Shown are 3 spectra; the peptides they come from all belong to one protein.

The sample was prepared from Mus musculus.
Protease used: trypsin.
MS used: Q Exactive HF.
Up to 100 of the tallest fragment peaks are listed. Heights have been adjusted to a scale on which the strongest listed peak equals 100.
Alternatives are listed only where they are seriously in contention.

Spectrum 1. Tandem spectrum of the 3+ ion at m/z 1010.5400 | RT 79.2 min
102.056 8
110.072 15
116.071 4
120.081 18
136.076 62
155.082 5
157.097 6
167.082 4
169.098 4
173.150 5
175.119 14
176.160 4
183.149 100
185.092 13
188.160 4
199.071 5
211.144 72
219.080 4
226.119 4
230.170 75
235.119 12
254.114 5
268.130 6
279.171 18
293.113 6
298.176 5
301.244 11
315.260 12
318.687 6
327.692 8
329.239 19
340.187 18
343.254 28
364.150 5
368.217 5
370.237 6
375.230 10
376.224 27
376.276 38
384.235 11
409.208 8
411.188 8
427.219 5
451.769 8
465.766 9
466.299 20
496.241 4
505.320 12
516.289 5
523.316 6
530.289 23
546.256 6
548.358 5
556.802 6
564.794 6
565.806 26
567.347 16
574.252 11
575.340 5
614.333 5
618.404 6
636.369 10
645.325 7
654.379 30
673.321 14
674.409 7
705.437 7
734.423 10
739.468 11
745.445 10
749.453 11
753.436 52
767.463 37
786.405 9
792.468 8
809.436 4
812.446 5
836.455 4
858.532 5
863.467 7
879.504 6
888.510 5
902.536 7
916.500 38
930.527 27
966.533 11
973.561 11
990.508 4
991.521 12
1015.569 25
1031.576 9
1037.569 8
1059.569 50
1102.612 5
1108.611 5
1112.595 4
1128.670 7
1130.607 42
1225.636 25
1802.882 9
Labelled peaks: y1 175.119; y4 548.358; y6 734.423; y7 863.467; y8 991.521; y9^2 564.794; y10 1225.636; y15 1802.882; b1 343.254; b5 753.436; b6 916.500; b7 1015.569; a1 315.260; a6 888.510; int(YVI) 376.224; int(PPSE) 411.188; int(PPSEY) 574.252; int(PPSEYV) 673.321; imm. E 102.056; imm. H 110.072; imm. F 120.081; imm. Y 136.076; cleaved tag 230.170
Best match: [+229.1629]-LPPSEYVIVPSTYEPHQEGEFILR
Confidence in the match: near certain

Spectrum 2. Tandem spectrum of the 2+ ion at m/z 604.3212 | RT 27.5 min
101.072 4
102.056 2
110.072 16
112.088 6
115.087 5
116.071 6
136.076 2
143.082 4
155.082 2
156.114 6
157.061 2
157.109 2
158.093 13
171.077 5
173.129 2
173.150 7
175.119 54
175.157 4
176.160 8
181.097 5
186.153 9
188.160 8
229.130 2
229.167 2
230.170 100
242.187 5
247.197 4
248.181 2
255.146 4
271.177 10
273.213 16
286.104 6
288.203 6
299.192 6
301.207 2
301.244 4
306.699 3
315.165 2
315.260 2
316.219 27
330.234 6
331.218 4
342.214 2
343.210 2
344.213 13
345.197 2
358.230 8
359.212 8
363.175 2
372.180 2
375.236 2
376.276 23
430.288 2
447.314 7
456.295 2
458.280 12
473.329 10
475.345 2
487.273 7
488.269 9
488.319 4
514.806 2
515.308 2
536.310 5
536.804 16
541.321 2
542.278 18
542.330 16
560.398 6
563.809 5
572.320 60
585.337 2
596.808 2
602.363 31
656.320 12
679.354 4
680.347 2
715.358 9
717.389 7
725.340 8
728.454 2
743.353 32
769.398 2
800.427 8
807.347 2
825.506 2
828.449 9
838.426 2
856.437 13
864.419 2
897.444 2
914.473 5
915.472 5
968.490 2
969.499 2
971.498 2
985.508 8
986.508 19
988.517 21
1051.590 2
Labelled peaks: y1 175.119; y2 288.203; y4 488.319; y5 602.363; y6 717.389; y7 864.419; b1 344.213; b5 807.347; y1-18 157.109; y1-17 158.093; y2-17 271.177; y5-17 585.337; y7-64 800.427; b3-64 542.278; b4-64 656.320; b5-64 743.353; b6-64 856.437; a1 316.219; prec-64^2 572.320; int(NSL) 315.165; imm. R-17 112.088; cleaved tag 230.170
Best match: [+229.1629]-NM[+15.9949]DNSLLR
Confidence in the match: near certain

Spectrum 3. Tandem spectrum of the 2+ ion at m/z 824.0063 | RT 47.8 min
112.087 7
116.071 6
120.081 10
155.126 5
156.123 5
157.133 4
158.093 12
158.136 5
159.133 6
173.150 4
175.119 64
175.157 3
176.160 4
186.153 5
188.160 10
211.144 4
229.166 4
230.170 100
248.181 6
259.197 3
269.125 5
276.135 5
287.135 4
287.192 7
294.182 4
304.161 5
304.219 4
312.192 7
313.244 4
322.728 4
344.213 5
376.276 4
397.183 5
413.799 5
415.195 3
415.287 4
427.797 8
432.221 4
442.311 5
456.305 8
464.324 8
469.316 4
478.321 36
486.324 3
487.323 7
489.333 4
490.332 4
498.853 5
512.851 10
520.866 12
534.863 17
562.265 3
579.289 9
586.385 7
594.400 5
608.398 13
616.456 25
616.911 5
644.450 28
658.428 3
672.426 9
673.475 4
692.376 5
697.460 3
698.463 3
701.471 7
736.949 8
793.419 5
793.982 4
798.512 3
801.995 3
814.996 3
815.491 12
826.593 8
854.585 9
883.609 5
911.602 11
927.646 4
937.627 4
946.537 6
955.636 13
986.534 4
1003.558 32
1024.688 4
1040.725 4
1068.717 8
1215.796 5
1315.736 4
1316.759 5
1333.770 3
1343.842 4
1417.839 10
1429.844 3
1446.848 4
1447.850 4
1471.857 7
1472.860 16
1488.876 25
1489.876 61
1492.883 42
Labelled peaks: y1 175.119; y8 946.537; b1 344.213; b2 701.471; b4 911.602; b5 1024.688; b5^2 512.851; b6^2 586.385; b9^2 736.949; y1-17 158.093; a2 673.475; a4 883.609; prec-18^2 814.996; prec-17^2 815.491; imm. R-17 112.087; imm. F 120.081; cleaved tag 230.170
Best match: [+229.1629]-NK[+229.1629]PIIFVSDR
Confidence in the match: near certain

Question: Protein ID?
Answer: Calpain-3 (Capn3, Q64691).

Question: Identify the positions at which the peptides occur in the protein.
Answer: NMDNSLLR (293-300), LPPSEYVIVPSTYEPHQEGEFILR (549-572), NKPIIFVSDR (599-608).

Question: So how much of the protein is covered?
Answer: Coverage 5% (42/821 residues).